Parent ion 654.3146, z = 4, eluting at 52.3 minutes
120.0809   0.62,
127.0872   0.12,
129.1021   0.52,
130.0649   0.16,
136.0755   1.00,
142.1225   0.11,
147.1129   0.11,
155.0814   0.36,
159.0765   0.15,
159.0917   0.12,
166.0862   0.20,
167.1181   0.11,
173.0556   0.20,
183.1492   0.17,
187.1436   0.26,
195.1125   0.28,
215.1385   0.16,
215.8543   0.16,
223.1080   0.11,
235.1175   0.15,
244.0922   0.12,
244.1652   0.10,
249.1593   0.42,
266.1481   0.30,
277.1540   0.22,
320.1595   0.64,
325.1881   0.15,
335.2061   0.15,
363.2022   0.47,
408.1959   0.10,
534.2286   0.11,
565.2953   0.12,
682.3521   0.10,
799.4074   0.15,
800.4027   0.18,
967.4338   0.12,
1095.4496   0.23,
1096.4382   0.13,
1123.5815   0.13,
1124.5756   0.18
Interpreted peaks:
166.0862	y1
223.1080	y2
320.1595	y3
682.3521	y7
159.0765	a2
266.1481	int PPA
363.2022	int AYK
120.0809	Imm-F
136.0755	Imm-Y
Putative peptide: DAYKDDHSVGIENHITHPPPAPGF
P(correct): 60%
Other candidates: something else, 40%
Neutral mass: 2613.229 Da

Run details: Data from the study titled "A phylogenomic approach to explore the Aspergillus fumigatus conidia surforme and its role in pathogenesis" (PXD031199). Experimental condition: material: conidial surface peptides (trypsin shaving); medium: potato dextrose agar. The peptides result from digestion with trypsin. The experiment used Q Exactive HF as its mass spectrometer.